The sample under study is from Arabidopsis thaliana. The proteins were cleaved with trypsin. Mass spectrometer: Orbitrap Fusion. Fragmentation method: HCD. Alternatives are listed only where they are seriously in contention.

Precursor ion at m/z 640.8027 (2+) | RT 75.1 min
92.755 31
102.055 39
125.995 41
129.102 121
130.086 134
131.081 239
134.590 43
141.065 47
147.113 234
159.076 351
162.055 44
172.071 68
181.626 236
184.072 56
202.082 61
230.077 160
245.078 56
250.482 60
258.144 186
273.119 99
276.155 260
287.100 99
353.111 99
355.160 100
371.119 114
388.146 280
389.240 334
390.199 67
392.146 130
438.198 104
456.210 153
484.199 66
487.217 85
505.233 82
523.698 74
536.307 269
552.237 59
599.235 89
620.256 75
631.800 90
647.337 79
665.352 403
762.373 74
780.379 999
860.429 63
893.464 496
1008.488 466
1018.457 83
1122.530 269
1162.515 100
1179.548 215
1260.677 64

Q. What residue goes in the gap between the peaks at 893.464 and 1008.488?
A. Delta = 115.024; match: aspartate (D) (residue mass 115.027).

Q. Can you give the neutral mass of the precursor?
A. Result 1279.591 Da; calc: (m/z − 1.00728) × 2.

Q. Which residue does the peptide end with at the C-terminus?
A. K (lysine).

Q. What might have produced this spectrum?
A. TGNDLDEFLEK
Reliability: 99%

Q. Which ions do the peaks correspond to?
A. 102.055 = immonium E; 129.102 = y1-H2O; 130.086 = y1-NH3; 131.081 = a2; 141.065 = b2-H2O; 147.113 = y1; 159.076 = b2; 172.071 = int(GN); 202.082 = int(ND-CO); 230.077 = int(ND); 245.078 = int(DE); 258.144 = y2-H2O; 273.119 = b3; 276.155 = y2; 287.100 = int(GND); 371.119 = b4-NH3; 388.146 = b4; 389.240 = y3; 390.199 = int(EFL); 392.146 = int(DEF); 484.199 = b5-NH3; 505.233 = int(LDEF); 536.307 = y4; 599.235 = b6-NH3; 631.800 = p-H2O 2+; 647.337 = y5-H2O; 665.352 = y5; 762.373 = y6-H2O; 780.379 = y6; 893.464 = y7; 1008.488 = y8; 1122.530 = y9; 1162.515 = y10-NH3; 1179.548 = y10

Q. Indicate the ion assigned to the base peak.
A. The signal at m/z 780.379 is annotated y6: the last 6 residues (DEFLEK), charge 1+.

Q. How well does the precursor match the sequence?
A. The calculated m/z comes out at 640.8039, for an error of -1.8 ppm.

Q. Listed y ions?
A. y1, y2, y3, y4, y5, y6, y7, y8, y9 and y10.

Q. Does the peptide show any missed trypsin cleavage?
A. None were missed.